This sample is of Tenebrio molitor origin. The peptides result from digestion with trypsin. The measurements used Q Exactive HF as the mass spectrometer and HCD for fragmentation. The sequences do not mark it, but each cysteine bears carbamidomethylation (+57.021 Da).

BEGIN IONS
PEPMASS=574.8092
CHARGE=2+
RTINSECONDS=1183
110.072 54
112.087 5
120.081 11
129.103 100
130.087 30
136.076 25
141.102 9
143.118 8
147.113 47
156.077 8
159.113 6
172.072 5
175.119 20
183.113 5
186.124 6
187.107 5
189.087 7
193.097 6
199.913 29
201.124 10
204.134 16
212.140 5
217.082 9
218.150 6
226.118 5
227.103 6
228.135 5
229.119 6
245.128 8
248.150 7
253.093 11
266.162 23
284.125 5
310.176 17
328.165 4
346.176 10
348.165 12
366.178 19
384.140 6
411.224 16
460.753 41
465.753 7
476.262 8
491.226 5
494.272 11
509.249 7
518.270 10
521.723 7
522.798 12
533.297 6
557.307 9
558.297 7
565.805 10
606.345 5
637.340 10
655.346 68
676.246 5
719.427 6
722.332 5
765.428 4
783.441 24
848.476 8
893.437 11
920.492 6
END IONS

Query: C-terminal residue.
Lysine (K)

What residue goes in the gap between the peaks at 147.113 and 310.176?
The step is 163.063; tyrosine (Y) has residue mass 163.063 and matches it.

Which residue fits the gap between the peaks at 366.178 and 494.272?
Measured gap 128.094 versus residue mass 128.095: a match to lysine (K).

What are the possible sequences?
{"LN[+0.9840]HKPFTYK": 0.99}

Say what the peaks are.
147.113  y1
310.176  y2
411.224  y3
558.297  y4
655.346  y5
783.441  y6
920.492  y7
460.753  y7++
518.270  y8++
229.119  b2
366.178  b3
494.272  b4
129.103  y1-H2O
130.087  y1-NH3
637.340  y5-H2O
765.428  y6-H2O
348.165  b3-H2O
476.262  b4-H2O
201.124  a2
565.805  p-H2O++
245.128  internal PF
253.093  internal N[+0.9840]H
266.162  internal HK
328.165  internal PFT-H2O
346.176  internal PFT
110.072  immonium H
120.081  immonium F
136.076  immonium Y

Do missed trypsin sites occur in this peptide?
None.